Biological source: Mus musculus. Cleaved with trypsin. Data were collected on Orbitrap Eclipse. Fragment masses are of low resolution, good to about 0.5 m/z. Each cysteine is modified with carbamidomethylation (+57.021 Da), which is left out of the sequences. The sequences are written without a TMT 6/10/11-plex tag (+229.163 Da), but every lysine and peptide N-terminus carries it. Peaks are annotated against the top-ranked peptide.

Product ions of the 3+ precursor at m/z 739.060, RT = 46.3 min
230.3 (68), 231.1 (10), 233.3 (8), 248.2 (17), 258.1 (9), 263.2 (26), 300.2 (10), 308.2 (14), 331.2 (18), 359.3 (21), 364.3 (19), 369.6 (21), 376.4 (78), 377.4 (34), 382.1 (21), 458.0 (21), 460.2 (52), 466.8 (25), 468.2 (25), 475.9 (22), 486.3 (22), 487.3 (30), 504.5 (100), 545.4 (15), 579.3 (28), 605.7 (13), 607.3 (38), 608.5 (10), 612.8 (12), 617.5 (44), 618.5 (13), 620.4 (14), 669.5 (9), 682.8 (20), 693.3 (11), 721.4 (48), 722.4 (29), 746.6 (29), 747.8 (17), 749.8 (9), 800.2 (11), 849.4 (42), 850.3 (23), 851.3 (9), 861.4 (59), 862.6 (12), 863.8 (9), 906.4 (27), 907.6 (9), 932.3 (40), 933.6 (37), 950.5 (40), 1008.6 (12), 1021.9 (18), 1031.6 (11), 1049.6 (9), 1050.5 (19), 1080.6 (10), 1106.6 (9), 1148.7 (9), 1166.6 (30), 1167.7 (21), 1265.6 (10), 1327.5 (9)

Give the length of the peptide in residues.
Its length is 15 residues.

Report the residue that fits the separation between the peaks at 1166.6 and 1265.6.
The step is 99.0; valine (V) has residue mass 99.1 and matches it.

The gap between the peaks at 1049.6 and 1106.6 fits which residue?
Measured gap 57.0 versus residue mass 57.0: a match to glycine (G).

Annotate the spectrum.
a(1) at 331.2 | b(1) at 359.3 | y(1) at 376.4 | b(2) at 460.2 | y(2)-H2O at 486.3 | y(2)-NH3 at 487.3 | a(3) at 579.3 | b(3) at 607.3 | b(3) M+1 at 608.5 | y(3) at 617.5 | y(3) M+1 at 618.5 | b(4) at 721.4 | b(4) M+1 at 722.4 | y(4) at 746.6 | b(5) at 849.4 | b(5) M+1 at 850.3 | y(5) at 861.4 | y(5) M+1 at 862.6 | b(6) at 950.5 | y(6) at 1008.6 | b(7)-H2O at 1031.6 | b(7) at 1049.6 | b(8) at 1106.6 | y(8) at 1166.6 | y(8) M+1 at 1167.7 | y(9) at 1265.6

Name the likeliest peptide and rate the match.
- ETFNQTVGTFDELQK, very high

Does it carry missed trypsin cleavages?
No missed sites.

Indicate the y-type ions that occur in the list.
y1, y3, y4, y5, y6, y8 and y9.

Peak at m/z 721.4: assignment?
m/z 721.4 represents b(4), namely the first 4 residues (ETFN), charge 1+.

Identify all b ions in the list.
b1, b2, b3, b4, b5, b6, b7 and b8.